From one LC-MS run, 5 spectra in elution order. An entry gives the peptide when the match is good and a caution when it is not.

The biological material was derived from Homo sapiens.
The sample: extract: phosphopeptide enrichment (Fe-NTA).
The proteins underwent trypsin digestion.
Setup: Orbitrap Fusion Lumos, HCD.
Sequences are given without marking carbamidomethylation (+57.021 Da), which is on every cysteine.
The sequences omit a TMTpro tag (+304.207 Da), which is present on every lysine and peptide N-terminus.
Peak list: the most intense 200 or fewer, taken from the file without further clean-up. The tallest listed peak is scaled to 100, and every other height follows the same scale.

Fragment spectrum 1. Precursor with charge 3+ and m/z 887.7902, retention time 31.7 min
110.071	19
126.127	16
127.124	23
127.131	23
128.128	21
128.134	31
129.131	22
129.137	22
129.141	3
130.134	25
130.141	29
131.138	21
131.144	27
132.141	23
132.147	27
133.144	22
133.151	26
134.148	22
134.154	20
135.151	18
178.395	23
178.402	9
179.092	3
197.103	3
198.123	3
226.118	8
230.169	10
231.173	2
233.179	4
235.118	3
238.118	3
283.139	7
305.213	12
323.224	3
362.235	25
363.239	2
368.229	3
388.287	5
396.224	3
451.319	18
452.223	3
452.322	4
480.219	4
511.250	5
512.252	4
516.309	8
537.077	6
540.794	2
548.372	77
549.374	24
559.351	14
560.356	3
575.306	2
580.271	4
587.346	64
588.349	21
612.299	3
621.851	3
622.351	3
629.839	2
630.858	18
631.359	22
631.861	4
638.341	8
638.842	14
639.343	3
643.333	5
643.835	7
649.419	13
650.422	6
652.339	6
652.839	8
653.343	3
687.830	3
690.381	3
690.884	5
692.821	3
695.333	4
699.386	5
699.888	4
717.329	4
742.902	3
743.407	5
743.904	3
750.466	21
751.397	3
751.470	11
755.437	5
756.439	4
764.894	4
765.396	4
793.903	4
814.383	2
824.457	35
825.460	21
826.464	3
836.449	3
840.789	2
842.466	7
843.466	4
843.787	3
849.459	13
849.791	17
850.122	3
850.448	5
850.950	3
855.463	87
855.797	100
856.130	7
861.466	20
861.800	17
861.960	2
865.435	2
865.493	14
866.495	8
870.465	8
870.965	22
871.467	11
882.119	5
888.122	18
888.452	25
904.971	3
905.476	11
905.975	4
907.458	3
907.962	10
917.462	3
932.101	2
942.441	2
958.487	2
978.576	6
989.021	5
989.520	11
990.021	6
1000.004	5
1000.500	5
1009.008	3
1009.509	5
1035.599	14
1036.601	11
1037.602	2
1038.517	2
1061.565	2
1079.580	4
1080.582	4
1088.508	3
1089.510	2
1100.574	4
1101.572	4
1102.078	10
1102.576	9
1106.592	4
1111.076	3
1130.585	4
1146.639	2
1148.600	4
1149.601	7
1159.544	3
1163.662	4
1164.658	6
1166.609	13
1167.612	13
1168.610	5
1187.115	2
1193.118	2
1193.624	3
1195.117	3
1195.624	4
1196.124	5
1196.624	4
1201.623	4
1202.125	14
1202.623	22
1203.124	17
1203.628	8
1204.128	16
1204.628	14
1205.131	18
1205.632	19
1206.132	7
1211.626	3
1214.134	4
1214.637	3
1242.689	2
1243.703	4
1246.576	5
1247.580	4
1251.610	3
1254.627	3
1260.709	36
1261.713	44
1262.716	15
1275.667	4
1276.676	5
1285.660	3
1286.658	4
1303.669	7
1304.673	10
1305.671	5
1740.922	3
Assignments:
| m/z | ion |
|---|---|
| 451.32 | y1 |
| 548.37 | y2 |
| 649.42 | y3 |
| 750.47 | y4 |
| 865.49 | y5 |
| 978.58 | y6 |
| 1035.60 | y7 |
| 1163.66 | y8 |
| 1260.71 | y9 |
| 630.86 | y9++ |
| 699.39 | y10++ |
| 742.90 | y11++ |
| 870.47 | y14++ |
| 362.24 | b1 |
| 516.31 | b3 |
| 587.35 | b4 |
| 755.44 | b6 |
| 1146.64 | y8-NH3 |
| 1242.69 | y9-H2O |
| 621.85 | y9-H2O++ |
| 690.38 | y10-H2O++ |
| 861.47 | y14-H2O++ |
| 904.97 | y15-H3PO4++ |
| 989.02 | y17-H3PO4++ |
| 1101.57 | y20-H3PO4++ |
| 824.46 | b7-H3PO4 |
| 1088.51 | b9-H2O |
| 1079.58 | b10-H3PO4 |
| 1159.54 | b10-H2O |
| 1166.61 | b11-H3PO4 |
| 1246.58 | b11-H2O |
| 1303.67 | b12-H3PO4 |
| 652.34 | b12-H3PO4++ |
| 764.89 | b14-H3PO4++ |
| 907.46 | b17-H3PO4++ |
| 559.35 | a4 |
| 882.12 | prec-NH3+++ |
| 198.12 | int PQ-CO |
| 226.12 | int PQ |
| 235.12 | int HP |
| 283.14 | int PQG |
| 396.22 | int PQGL |
| 480.22 | int PSASH |
| 511.25 | int PQGLD |
| 612.30 | int PQGLDT |
| 110.07 | imm H |
| 305.21 | cleaved tag |
| 126.13 | reporter |
| 127.12 | reporter |
| 127.13 | reporter |
| 128.13 | reporter |
| 128.13 | reporter |
| 129.13 | reporter |
| 129.14 | reporter |
| 129.14 | reporter |
| 130.13 | reporter |
| 130.14 | reporter |
| 131.14 | reporter |
| 131.14 | reporter |
| 132.14 | reporter |
| 132.15 | reporter |
| 133.14 | reporter |
| 133.15 | reporter |
| 134.15 | reporter |
| 134.15 | reporter |
| 135.15 | reporter |
| 363.24 | b1 iso1 |
| 452.32 | y1 iso1 |
| 512.25 | int PQGLD iso1 |
| 549.37 | y2 iso1 |
| 560.36 | a4 iso1 |
| 588.35 | b4 iso1 |
| 622.35 | y9-H2O++ iso1 |
| 631.36 | y9++ iso1 |
| 631.86 | y9++ iso2 |
| 650.42 | y3 iso1 |
| 652.84 | b12-H3PO4++ iso1 |
| 653.34 | b12-H3PO4++ iso2 |
| 699.89 | y10++ iso1 |
| 743.41 | y11++ iso1 |
| 743.90 | y11++ iso2 |
| 751.47 | y4 iso1 |
| 756.44 | b6 iso1 |
| 765.40 | b14-H3PO4++ iso1 |
| 825.46 | b7-H3PO4 iso1 |
| 826.46 | b7-H3PO4 iso2 |
| 861.96 | y14-H2O++ iso1 |
| 866.50 | y5 iso1 |
| 989.52 | y17-H3PO4++ iso1 |
| 990.02 | y17-H3PO4++ iso2 |
| 1036.60 | y7 iso1 |
| 1037.60 | y7 iso2 |
| 1080.58 | b10-H3PO4 iso1 |
| 1089.51 | b9-H2O iso1 |
| 1102.08 | y20-H3PO4++ iso1 |
| 1102.58 | y20-H3PO4++ iso2 |
| 1167.61 | b11-H3PO4 iso1 |
| 1168.61 | b11-H3PO4 iso2 |
| 1247.58 | b11-H2O iso1 |
| 1261.71 | y9 iso1 |
| 1262.72 | y9 iso2 |
| 1304.67 | b12-H3PO4 iso1 |
| 1305.67 | b12-H3PO4 iso2 |
Putative peptide: GPGAPAS[+79.9663]PSASHPQGLDTTPK (prob. 0.70); or GPGAPASPS[+79.9663]ASHPQGLDTTPK (prob. 0.25)

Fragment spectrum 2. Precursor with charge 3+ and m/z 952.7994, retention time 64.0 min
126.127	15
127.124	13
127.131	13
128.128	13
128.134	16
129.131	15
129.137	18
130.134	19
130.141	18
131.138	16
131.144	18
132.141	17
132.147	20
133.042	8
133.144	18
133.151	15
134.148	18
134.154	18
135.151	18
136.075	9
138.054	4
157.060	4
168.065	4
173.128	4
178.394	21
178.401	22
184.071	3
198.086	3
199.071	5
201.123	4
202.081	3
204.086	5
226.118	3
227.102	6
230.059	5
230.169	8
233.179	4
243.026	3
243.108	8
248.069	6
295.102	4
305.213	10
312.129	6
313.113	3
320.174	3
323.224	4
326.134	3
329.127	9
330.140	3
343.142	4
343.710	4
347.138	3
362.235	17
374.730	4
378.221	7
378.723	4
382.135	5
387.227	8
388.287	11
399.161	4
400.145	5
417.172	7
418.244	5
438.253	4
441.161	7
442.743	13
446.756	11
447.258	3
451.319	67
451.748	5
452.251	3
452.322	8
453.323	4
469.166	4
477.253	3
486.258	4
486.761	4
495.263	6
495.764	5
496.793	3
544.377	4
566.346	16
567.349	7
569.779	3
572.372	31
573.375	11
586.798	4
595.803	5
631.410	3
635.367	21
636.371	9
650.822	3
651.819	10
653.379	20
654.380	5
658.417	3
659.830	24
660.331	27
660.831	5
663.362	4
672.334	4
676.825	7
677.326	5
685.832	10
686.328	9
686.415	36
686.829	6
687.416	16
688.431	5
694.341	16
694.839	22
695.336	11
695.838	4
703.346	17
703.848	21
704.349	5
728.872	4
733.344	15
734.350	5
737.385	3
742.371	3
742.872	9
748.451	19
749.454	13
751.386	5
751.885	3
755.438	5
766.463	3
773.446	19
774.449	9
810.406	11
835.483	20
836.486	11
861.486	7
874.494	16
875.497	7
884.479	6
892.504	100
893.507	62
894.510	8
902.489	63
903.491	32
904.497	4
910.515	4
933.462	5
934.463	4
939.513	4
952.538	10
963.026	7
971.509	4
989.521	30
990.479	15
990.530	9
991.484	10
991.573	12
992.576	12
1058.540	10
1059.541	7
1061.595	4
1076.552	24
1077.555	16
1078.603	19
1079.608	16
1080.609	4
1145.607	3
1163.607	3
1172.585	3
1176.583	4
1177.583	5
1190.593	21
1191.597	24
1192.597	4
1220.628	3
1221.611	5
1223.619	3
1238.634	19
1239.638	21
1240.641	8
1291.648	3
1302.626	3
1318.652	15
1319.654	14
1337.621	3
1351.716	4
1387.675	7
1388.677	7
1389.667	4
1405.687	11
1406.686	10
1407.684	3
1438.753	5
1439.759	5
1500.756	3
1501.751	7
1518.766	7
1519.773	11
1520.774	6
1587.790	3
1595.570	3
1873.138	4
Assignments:
| m/z | ion |
|---|---|
| 451.32 | y1 |
| 566.35 | y2 |
| 733.34 | y3 |
| 933.46 | y5 |
| 990.48 | y6 |
| 1176.58 | y8 |
| 362.24 | b1 |
| 572.37 | b3 |
| 686.42 | b4 |
| 773.45 | b5 |
| 902.49 | b6 |
| 989.52 | b7 |
| 1076.55 | b8 |
| 1190.59 | b9 |
| 1318.65 | b10 |
| 1405.69 | b11 |
| 1518.77 | b12 |
| 635.37 | y3-H3PO4 |
| 748.45 | y4-H3PO4 |
| 374.73 | y4-H3PO4++ |
| 835.48 | y5-H3PO4 |
| 418.24 | y5-H3PO4++ |
| 892.50 | y6-H3PO4 |
| 446.76 | y6-H3PO4++ |
| 991.57 | y7-H3PO4 |
| 1078.60 | y8-H3PO4 |
| 1238.63 | y9-H3PO4 |
| 1351.72 | y10-H3PO4 |
| 1438.75 | y11-H3PO4 |
| 755.44 | b5-H2O |
| 884.48 | b6-H2O |
| 971.51 | b7-H2O |
| 1058.54 | b8-H2O |
| 1172.59 | b9-H2O |
| 1387.68 | b11-H2O |
| 1500.76 | b12-H2O |
| 1501.75 | b12-NH3 |
| 544.38 | a3 |
| 658.42 | a4 |
| 874.49 | a6 |
| 173.13 | int SL-CO |
| 184.07 | int NS-H2O |
| 201.12 | int SL |
| 202.08 | int NS |
| 230.06 | int CS-H2O |
| 243.11 | int NQ |
| 248.07 | int CS |
| 312.13 | int SNQ-H2O |
| 329.13 | int CSV-H2O |
| 330.14 | int SNQ |
| 347.14 | int CSV |
| 417.17 | int SSNQ |
| 133.04 | imm C(cam) |
| 305.21 | cleaved tag |
| 126.13 | reporter |
| 127.12 | reporter |
| 127.13 | reporter |
| 128.13 | reporter |
| 128.13 | reporter |
| 129.13 | reporter |
| 129.14 | reporter |
| 130.13 | reporter |
| 130.14 | reporter |
| 131.14 | reporter |
| 131.14 | reporter |
| 132.14 | reporter |
| 132.15 | reporter |
| 133.14 | reporter |
| 133.15 | reporter |
| 134.15 | reporter |
| 134.15 | reporter |
| 135.15 | reporter |
| 447.26 | y6-H3PO4++ iso1 |
| 452.32 | y1 iso1 |
| 453.32 | y1 iso2 |
| 567.35 | y2 iso1 |
| 573.38 | b3 iso1 |
| 636.37 | y3-H3PO4 iso1 |
| 687.42 | b4 iso1 |
| 734.35 | y3 iso1 |
| 749.45 | y4-H3PO4 iso1 |
| 774.45 | b5 iso1 |
| 836.49 | y5-H3PO4 iso1 |
| 875.50 | a6 iso1 |
| 893.51 | y6-H3PO4 iso1 |
| 894.51 | y6-H3PO4 iso2 |
| 903.49 | b6 iso1 |
| 904.50 | b6 iso2 |
| 934.46 | y5 iso1 |
| 990.53 | b7 iso1 |
| 991.48 | y6 iso1 |
| 992.58 | y7-H3PO4 iso1 |
| 1059.54 | b8-H2O iso1 |
| 1077.56 | b8 iso1 |
| 1079.61 | y8-H3PO4 iso1 |
| 1080.61 | y8-H3PO4 iso2 |
| 1177.58 | y8 iso1 |
| 1191.60 | b9 iso1 |
| 1192.60 | b9 iso2 |
| 1239.64 | y9-H3PO4 iso1 |
| 1240.64 | y9-H3PO4 iso2 |
| 1319.65 | b10 iso1 |
| 1388.68 | b11-H2O iso1 |
| 1406.69 | b11 iso1 |
| 1407.68 | b11 iso2 |
| 1439.76 | y11-H3PO4 iso1 |
| 1519.77 | b12 iso1 |
| 1520.77 | b12 iso2 |
Putative peptide: GPLNSESSNQSLCSVGSLS[+79.9663]DK as its M+2 isotope (prob. 0.98)
Formula: C102[13C]14H195N28[15N]4O46PS

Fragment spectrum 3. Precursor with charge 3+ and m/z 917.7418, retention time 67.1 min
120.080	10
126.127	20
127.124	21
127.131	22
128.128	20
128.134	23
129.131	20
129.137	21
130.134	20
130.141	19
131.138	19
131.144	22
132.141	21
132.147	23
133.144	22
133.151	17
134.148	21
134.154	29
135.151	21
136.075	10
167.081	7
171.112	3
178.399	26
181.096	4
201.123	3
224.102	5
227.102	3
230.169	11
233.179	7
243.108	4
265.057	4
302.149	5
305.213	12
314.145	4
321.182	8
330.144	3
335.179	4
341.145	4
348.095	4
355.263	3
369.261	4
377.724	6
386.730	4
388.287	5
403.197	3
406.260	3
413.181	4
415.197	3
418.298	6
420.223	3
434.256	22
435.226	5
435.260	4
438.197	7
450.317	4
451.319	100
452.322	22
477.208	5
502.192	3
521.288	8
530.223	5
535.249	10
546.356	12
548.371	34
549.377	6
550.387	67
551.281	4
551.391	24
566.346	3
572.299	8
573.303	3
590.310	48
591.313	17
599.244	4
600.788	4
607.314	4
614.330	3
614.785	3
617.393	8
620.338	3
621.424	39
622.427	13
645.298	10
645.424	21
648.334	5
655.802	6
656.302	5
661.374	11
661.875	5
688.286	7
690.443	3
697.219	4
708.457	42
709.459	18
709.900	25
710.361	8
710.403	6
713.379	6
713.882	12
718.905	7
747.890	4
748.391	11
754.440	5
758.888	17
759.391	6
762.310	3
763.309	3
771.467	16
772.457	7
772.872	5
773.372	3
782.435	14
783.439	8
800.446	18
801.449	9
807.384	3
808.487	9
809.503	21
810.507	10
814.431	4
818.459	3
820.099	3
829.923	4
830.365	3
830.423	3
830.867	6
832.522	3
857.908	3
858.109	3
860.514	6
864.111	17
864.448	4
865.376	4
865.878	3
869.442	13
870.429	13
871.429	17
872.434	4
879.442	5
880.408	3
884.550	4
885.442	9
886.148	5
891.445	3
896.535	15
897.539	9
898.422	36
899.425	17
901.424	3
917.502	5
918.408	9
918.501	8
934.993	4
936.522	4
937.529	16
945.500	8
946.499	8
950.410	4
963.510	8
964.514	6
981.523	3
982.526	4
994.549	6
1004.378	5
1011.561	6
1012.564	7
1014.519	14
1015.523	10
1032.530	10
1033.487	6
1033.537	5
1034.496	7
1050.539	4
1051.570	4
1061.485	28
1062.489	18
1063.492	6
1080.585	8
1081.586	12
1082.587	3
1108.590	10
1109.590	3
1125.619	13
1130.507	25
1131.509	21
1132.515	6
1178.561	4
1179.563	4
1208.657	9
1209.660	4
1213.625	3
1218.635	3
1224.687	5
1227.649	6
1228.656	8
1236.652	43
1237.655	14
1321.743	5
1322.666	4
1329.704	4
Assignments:
| m/z | ion |
|---|---|
| 451.32 | y1 |
| 550.39 | y2 |
| 621.42 | y3 |
| 708.46 | y4 |
| 809.50 | y5 |
| 896.54 | y6 |
| 1011.56 | y7 |
| 1178.56 | y8 |
| 434.26 | b1 |
| 521.29 | b2 |
| 688.29 | b3 |
| 898.42 | b5 |
| 1061.49 | b6 |
| 690.44 | y4-H2O |
| 1080.59 | y8-H3PO4 |
| 1227.65 | y9-H3PO4 |
| 614.33 | y9-H3PO4++ |
| 713.38 | y11-H3PO4++ |
| 590.31 | b3-H3PO4 |
| 800.45 | b5-H3PO4 |
| 880.41 | b5-H2O |
| 963.51 | b6-H3PO4 |
| 1130.51 | b7-H3PO4 |
| 406.26 | a1 |
| 870.43 | a5 |
| 1033.49 | a6 |
| 171.11 | int AV |
| 265.06 | int S[+79.9663]P |
| 120.08 | imm F |
| 136.08 | imm Y |
| 305.21 | cleaved tag |
| 126.13 | reporter |
| 127.12 | reporter |
| 127.13 | reporter |
| 128.13 | reporter |
| 128.13 | reporter |
| 129.13 | reporter |
| 129.14 | reporter |
| 130.13 | reporter |
| 130.14 | reporter |
| 131.14 | reporter |
| 131.14 | reporter |
| 132.14 | reporter |
| 132.15 | reporter |
| 133.14 | reporter |
| 133.15 | reporter |
| 134.15 | reporter |
| 134.15 | reporter |
| 135.15 | reporter |
| 435.26 | b1 iso1 |
| 452.32 | y1 iso1 |
| 551.39 | y2 iso1 |
| 591.31 | b3-H3PO4 iso1 |
| 622.43 | y3 iso1 |
| 709.46 | y4 iso1 |
| 801.45 | b5-H3PO4 iso1 |
| 810.51 | y5 iso1 |
| 897.54 | y6 iso1 |
| 899.43 | b5 iso1 |
| 964.51 | b6-H3PO4 iso1 |
| 1012.56 | y7 iso1 |
| 1034.50 | a6 iso1 |
| 1062.49 | b6 iso1 |
| 1063.49 | b6 iso2 |
| 1131.51 | b7-H3PO4 iso1 |
| 1132.52 | b7-H3PO4 iso2 |
| 1179.56 | y8 iso1 |
| 1228.66 | y9-H3PO4 iso1 |
Putative peptide: ESS[+79.9663]PLYS[+79.9663]PTFS[+79.9663]DSTSAVK (prob. 0.85); or ESS[+79.9663]PLYSPT[+79.9663]FS[+79.9663]DSTSAVK (prob. 0.05)
Formula: C99[13C]14H180N21[15N]4O47P3

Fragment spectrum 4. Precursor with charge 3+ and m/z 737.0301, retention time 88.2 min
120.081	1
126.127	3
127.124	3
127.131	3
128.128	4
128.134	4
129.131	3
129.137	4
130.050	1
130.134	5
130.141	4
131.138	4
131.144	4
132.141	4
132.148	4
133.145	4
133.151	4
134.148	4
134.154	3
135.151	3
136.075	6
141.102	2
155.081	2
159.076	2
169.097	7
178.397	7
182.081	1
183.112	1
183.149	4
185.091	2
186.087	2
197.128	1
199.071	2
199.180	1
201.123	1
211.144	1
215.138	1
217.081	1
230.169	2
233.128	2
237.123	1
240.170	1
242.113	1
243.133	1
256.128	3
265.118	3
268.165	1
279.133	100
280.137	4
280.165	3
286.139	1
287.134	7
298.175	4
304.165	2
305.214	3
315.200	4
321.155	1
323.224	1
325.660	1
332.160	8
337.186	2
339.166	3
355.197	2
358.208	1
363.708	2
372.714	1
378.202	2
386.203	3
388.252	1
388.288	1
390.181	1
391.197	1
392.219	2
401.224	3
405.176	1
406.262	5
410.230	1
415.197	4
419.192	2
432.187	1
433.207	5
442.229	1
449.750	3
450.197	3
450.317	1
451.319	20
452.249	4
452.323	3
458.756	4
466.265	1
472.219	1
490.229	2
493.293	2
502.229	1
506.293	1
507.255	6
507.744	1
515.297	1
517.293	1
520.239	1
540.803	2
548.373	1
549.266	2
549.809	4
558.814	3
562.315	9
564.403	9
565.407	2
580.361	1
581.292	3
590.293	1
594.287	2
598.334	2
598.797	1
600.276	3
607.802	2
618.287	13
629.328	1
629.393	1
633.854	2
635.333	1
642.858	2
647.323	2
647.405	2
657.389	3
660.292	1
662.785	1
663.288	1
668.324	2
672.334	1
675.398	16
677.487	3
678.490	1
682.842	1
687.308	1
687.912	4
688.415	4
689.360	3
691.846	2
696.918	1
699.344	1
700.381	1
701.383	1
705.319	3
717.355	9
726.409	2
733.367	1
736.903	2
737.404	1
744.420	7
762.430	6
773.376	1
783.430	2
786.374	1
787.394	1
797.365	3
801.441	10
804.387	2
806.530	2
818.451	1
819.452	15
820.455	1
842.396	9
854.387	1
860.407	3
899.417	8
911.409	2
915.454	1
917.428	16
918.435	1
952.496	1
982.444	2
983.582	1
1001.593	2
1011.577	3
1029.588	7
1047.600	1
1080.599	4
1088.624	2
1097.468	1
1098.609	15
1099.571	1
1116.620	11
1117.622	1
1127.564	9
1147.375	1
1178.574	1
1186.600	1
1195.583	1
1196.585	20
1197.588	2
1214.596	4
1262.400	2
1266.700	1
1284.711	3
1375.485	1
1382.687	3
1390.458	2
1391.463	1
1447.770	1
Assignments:
| m/z | ion |
|---|---|
| 182.08 | y1 |
| 279.13 | y2 |
| 378.20 | y3 |
| 406.26 | b1 |
| 493.29 | b2 |
| 660.29 | b3 |
| 773.38 | b4 |
| 860.41 | b5 |
| 917.43 | b6 |
| 1127.56 | b8 |
| 1214.60 | b9 |
| 1382.69 | b11 |
| 1178.57 | y11-NH3 |
| 562.32 | b3-H3PO4 |
| 675.40 | b4-H3PO4 |
| 762.43 | b5-H3PO4 |
| 842.40 | b5-H2O |
| 819.45 | b6-H3PO4 |
| 899.42 | b6-H2O |
| 1029.59 | b8-H3PO4 |
| 1116.62 | b9-H3PO4 |
| 1196.59 | b9-H2O |
| 1284.71 | b11-H3PO4 |
| 1447.77 | b12-H3PO4 |
| 1099.57 | a8 |
| 1186.60 | a9 |
| 141.10 | int PA-CO |
| 155.08 | int GP |
| 159.08 | int TG |
| 169.10 | int PA |
| 183.11 | int IS-H2O |
| 183.15 | int PL-CO |
| 185.09 | int SP |
| 186.09 | int GQ |
| 197.13 | int VP |
| 201.12 | int IS |
| 211.14 | int PL |
| 237.12 | int YT-CO |
| 242.11 | int SGP |
| 256.13 | int SPA |
| 265.12 | int YT |
| 268.17 | int GPL |
| 280.17 | int PLS-H2O |
| 287.13 | int TGQ |
| 298.18 | int PLS |
| 332.16 | int PAY |
| 355.20 | int ISGP |
| 386.20 | int TGQV |
| 419.19 | int SPAY |
| 433.21 | int PAYT |
| 450.20 | int YTGQ |
| 466.27 | int PLSPA |
| 490.23 | int PAYTG |
| 618.29 | int PAYTGQ |
| 629.33 | int PLSPAY |
| 136.08 | imm Y |
| 305.21 | cleaved tag |
| 126.13 | reporter |
| 127.12 | reporter |
| 127.13 | reporter |
| 128.13 | reporter |
| 128.13 | reporter |
| 129.13 | reporter |
| 129.14 | reporter |
| 130.13 | reporter |
| 130.14 | reporter |
| 131.14 | reporter |
| 131.14 | reporter |
| 132.14 | reporter |
| 132.15 | reporter |
| 133.15 | reporter |
| 133.15 | reporter |
| 134.15 | reporter |
| 134.15 | reporter |
| 135.15 | reporter |
| 280.14 | y2 iso1 |
| 820.46 | b6-H3PO4 iso1 |
| 918.44 | b6 iso1 |
| 1117.62 | b9-H3PO4 iso1 |
| 1197.59 | b9-H2O iso1 |
Putative peptide: TSS[+79.9663]ISGPLSPAYTGQVPY (prob. 0.95)
Formula: C90[13C]7H151N20[15N]2O34P

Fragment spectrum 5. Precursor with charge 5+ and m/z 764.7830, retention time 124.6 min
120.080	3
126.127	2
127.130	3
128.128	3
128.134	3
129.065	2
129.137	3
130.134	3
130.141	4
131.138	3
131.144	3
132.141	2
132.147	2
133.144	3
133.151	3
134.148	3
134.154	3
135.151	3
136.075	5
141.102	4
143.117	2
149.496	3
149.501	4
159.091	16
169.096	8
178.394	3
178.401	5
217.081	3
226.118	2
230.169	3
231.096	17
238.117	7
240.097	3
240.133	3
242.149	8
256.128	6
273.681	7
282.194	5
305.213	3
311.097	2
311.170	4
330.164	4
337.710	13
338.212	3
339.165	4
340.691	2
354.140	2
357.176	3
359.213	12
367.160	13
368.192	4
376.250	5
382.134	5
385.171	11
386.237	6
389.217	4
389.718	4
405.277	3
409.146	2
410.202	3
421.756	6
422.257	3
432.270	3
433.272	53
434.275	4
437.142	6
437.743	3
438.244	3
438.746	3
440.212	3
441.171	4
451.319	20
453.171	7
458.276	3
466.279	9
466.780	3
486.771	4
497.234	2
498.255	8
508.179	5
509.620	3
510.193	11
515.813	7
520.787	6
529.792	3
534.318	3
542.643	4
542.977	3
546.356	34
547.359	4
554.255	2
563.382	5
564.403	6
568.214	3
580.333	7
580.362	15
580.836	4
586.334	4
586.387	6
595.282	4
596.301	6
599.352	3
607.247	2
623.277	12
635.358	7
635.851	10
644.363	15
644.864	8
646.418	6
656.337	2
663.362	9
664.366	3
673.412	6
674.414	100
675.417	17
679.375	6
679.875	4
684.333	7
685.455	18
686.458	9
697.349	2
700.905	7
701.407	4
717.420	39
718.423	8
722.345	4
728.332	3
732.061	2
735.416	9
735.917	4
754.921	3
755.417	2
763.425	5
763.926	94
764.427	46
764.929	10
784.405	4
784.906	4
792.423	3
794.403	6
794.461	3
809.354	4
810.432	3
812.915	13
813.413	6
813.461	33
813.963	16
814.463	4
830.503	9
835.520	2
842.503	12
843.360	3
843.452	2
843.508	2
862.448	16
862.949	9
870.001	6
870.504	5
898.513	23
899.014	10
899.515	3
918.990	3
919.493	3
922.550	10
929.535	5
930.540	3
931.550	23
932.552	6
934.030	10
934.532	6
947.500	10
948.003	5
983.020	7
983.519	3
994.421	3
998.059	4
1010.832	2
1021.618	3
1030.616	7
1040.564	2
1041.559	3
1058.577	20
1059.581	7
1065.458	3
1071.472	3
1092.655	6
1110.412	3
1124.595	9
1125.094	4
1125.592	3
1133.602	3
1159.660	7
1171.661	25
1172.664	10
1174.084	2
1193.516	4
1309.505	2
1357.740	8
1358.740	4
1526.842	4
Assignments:
| m/z | ion |
|---|---|
| 451.32 | y1 |
| 580.36 | y2 |
| 717.42 | y3 |
| 359.21 | y3++ |
| 830.50 | y4 |
| 931.55 | y5 |
| 466.28 | y5++ |
| 1030.62 | y6 |
| 515.81 | y6++ |
| 1159.66 | y7 |
| 580.33 | y7++ |
| 644.36 | y8++ |
| 700.91 | y9++ |
| 784.41 | y10++ |
| 812.92 | y11++ |
| 862.45 | y12++ |
| 918.99 | y13++ |
| 947.50 | y14++ |
| 983.02 | y15++ |
| 433.27 | b1 |
| 546.36 | b2 |
| 674.41 | b3 |
| 842.50 | b5 |
| 929.54 | b6 |
| 1058.58 | b7 |
| 1171.66 | b8 |
| 1357.74 | b9 |
| 635.36 | y8-H2O++ |
| 635.85 | y8-NH3++ |
| 735.42 | y10-H3PO4++ |
| 1526.84 | y11-H3PO4 |
| 813.46 | y12-H3PO4++ |
| 870.00 | y13-H3PO4++ |
| 898.51 | y14-H3PO4++ |
| 934.03 | y15-H3PO4++ |
| 998.06 | y17-H3PO4++ |
| 1040.56 | b7-H2O |
| 1041.56 | b7-NH3 |
| 405.28 | a1 |
| 646.42 | a3 |
| 129.07 | int GA |
| 141.10 | int PA-CO |
| 169.10 | int PA |
| 217.08 | int SE |
| 226.12 | int QP |
| 238.12 | int PAS-H2O |
| 242.15 | int LQ |
| 256.13 | int PAS |
| 330.16 | int SEL |
| 339.17 | int QEV-H2O |
| 357.18 | int QEV |
| 385.17 | int PASE |
| 409.15 | int S[+79.9663]LQ |
| 498.26 | int PASEL |
| 684.33 | int PASELW |
| 159.09 | imm W |
| 305.21 | cleaved tag |
| 126.13 | reporter |
| 127.13 | reporter |
| 128.13 | reporter |
| 128.13 | reporter |
| 129.14 | reporter |
| 130.13 | reporter |
| 130.14 | reporter |
| 131.14 | reporter |
| 131.14 | reporter |
| 132.14 | reporter |
| 132.15 | reporter |
| 133.14 | reporter |
| 133.15 | reporter |
| 134.15 | reporter |
| 134.15 | reporter |
| 135.15 | reporter |
| 434.28 | b1 iso1 |
| 466.78 | y5++ iso1 |
| 547.36 | b2 iso1 |
| 580.84 | y7++ iso1 |
| 644.86 | y8++ iso1 |
| 675.42 | b3 iso1 |
| 701.41 | y9++ iso1 |
| 718.42 | y3 iso1 |
| 735.92 | y10-H3PO4++ iso1 |
| 784.91 | y10++ iso1 |
| 813.41 | y11++ iso1 |
| 813.96 | y12-H3PO4++ iso1 |
| 814.46 | y12-H3PO4++ iso2 |
| 843.51 | b5 iso1 |
| 862.95 | y12++ iso1 |
| 870.50 | y13-H3PO4++ iso1 |
| 899.01 | y14-H3PO4++ iso1 |
| 899.52 | y14-H3PO4++ iso2 |
| 919.49 | y13++ iso1 |
| 930.54 | b6 iso1 |
| 932.55 | y5 iso1 |
| 934.53 | y15-H3PO4++ iso1 |
| 948.00 | y14++ iso1 |
| 983.52 | y15++ iso1 |
| 1059.58 | b7 iso1 |
| 1172.66 | b8 iso1 |
| 1358.74 | b9 iso1 |
Putative peptide: QLQPASELWSS[+79.9663]DGAAGLVGS[+79.9663]LQEVTIHEK as its M+1 isotope (prob. 0.60); or QLQPASELWS[+79.9663]SDGAAGLVGS[+79.9663]LQEVTIHEK as its M+1 isotope (prob. 0.35)